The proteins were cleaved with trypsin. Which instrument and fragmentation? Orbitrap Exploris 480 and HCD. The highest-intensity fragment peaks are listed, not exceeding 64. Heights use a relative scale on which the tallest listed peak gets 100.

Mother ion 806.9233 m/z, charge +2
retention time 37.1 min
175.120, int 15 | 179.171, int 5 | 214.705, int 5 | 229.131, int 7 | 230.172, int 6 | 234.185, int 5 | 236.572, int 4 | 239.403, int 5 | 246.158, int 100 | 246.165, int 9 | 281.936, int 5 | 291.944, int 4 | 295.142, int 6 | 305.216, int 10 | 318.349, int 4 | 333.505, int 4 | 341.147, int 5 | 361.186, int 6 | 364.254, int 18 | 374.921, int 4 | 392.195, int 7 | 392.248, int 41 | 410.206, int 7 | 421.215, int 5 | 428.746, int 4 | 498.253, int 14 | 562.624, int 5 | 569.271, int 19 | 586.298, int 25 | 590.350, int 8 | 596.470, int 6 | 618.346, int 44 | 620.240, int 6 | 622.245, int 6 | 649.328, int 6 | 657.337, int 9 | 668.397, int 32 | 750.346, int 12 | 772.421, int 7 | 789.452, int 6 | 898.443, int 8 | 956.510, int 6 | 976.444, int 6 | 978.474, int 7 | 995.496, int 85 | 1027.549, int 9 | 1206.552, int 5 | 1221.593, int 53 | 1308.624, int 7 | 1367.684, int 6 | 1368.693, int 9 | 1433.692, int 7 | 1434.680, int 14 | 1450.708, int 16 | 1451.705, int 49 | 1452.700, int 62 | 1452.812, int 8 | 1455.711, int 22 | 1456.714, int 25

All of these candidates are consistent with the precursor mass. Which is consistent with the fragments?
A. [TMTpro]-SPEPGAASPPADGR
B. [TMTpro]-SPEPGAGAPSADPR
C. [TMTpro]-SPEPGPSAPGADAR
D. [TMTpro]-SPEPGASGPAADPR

C = [TMTpro]-SPEPGPSAPGADAR.

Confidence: secure
What each peak is:
y1: 175.120
y2-NH3: 229.131
y2: 246.158
whole tag: 305.216
PGAD internal: 341.147
y3: 361.186
a1: 364.254
b1: 392.248
PGPSA internal: 410.206
y9++: 421.215
y11++: 498.253
y6-NH3: 569.271
y6: 586.298
a3: 590.350
b3: 618.346
y7: 657.337
b5: 772.421
y10: 898.443
b7: 956.510
y11-NH3: 978.474
y11: 995.496
b8: 1027.549
y13: 1221.593
b12: 1367.684
b12 isotope: 1368.693